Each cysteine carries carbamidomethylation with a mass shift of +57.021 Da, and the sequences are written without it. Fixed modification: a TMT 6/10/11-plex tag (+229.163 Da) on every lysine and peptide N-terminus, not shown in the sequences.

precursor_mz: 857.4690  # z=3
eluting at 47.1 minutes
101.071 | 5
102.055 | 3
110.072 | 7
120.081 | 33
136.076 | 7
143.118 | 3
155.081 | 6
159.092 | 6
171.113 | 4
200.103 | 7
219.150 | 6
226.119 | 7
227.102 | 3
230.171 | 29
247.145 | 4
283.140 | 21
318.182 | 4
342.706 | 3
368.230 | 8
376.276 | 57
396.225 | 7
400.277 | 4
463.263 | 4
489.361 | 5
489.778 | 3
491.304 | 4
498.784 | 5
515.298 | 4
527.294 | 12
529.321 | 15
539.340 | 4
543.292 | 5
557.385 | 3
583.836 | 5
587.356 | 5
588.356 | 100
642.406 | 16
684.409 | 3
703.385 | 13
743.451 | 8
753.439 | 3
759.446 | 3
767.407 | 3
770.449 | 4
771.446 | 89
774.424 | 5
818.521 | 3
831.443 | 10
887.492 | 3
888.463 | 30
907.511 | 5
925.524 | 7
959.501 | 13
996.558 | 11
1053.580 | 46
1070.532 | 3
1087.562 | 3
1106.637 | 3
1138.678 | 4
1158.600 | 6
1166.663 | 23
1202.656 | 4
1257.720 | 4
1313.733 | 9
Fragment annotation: 376.28 is y1 +K; 491.30 is y2 +D; 588.36 is y3 +P; 703.39 is y4 +D; 774.42 is y5 +A; 831.44 is y6 +G; 888.46 is y7 +G; 959.50 is y8 +A; 1087.56 is y9 +Q; 1158.60 is y10 +A; 400.28 is b2 +GL; 529.32 is b3 +E; 642.41 is b4 +L; 771.45 is b5 +E; 925.52 is b7 +PG; 996.56 is b8 +A; 1053.58 is b9 +G; 1166.66 is b10 +L; 1313.73 is b11 +F; 1070.53 is y9-NH3; 753.44 is b5-H2O; 907.51 is b7-H2O; 743.45 is a5; 143.12 is GL-CO internal; 155.08 is PG internal; 171.11 is GL internal; 200.10 is AQ internal; 219.15 is FV-CO internal; 226.12 is PGA internal; 227.10 is EP internal; 247.15 is FV internal; 283.14 is PGAG internal; 318.18 is GLF internal; 396.23 is PGAGL internal; 543.29 is PGAGLF internal; 101.07 is immonium Q; 102.06 is immonium E; 120.08 is immonium F; 230.17 is whole tag
Interpretation: GLELEPGAGLFVAQAGGADPDK
Assignment confidence: 0.99
Modifications: only the fixed ones | Formula: C109[13C]8H186N26[15N]2O36 | Intensity explained: 84% | Bond coverage: 19 of 21 | Protein: Collagen alpha-1(XVIII) chain (COL18A1, P39060) | Protein positions: 609-630 | Taxon: Homo sapiens | Neutral mass: 2569.385 Da | Order not shown by the fragments: G1-L2, P6-G7

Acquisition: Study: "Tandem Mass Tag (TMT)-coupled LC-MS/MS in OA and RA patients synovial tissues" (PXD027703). Biological source: Homo sapiens. Sample conditions: run type: fraction series; material: synovial tissue; mixed groups: rheumatoid arthritis pools and osteoarthritis pools; extract: high pH reversed-phase peptide fraction. Enzyme used for proteolysis: trypsin. Mass spectrometer Q Exactive, fragmentation HCD.